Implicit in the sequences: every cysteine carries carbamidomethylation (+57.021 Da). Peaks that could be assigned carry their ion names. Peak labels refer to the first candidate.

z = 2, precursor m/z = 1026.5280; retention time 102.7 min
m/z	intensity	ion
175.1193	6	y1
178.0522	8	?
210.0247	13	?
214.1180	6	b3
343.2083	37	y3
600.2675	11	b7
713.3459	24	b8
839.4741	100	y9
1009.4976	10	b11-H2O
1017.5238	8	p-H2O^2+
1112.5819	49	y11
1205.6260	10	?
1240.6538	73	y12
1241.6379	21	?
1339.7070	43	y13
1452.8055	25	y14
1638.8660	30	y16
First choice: AAAAEGELVQSWPAGSALPAR
Conf.: 90%
Competing matches: none
Mods: none; Precursor error: -1.0 ppm; Cleavages seen: 9 of 20; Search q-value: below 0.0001; From protein: Probable chemotaxis transducer (PA2867, Q9HZX9); Organism: Pseudomonas aeruginosa; Precursor neutral mass: 2051.041 Da

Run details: Species: Pseudomonas aeruginosa PAO1. Sample details: strain: PAO1; material: cell lysate; medium: iron-starvation medium. Proteolytic enzyme: trypsin. Acquisition was done on Q Exactive.